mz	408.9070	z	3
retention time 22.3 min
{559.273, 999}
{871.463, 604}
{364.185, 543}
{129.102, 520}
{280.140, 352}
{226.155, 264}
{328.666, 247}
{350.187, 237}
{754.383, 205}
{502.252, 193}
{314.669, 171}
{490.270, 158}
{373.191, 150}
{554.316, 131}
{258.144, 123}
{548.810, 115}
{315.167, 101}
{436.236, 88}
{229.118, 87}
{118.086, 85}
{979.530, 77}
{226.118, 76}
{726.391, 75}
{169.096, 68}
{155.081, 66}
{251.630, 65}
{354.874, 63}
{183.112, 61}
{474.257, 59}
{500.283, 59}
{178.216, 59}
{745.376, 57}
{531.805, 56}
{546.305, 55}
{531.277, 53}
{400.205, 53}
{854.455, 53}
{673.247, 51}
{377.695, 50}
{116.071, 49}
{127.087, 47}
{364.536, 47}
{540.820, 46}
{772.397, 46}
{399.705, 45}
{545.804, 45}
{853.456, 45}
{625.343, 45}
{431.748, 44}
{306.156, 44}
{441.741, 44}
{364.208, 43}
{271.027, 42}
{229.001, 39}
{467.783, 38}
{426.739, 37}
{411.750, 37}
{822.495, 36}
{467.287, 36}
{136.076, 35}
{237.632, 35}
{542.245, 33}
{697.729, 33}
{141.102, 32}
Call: KPKPNGRTVEV
Confidence in the match: 90%
PTMs: none
Calculated monoisotopic mass: 1223.6986 Da
Mass error: +0.4 ppm
Cleavages seen: 4 of 10
From protein: Protein LYRIC (MTDH, Q86UE4)
Location: 125-135
Taxon: Homo sapiens
Measured neutral mass: 1223.699 Da
Order not shown by the fragments: P4-E10
Ions assigned:
* 118.086 = y1
* 226.155 = b2
* 229.118 = y2-H2O
* 431.748 = b8-NH3²⁺
* 436.236 = y8²⁺
* 500.283 = y9²⁺
* 545.804 = b10-NH3²⁺
* 546.305 = b10-NH3²⁺ 13C
* 548.810 = y10²⁺
* 554.316 = b10²⁺
* 625.343 = internal-PNGRTV
* 853.456 = y8-H2O
* 871.463 = y8

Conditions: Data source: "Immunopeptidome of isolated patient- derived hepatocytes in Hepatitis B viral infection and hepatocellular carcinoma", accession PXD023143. The sample was sourced from Homo sapiens. Sample preparation did not include digestion with a protease. Instrument used: Orbitrap Fusion Lumos. Fragmentation used: HCD.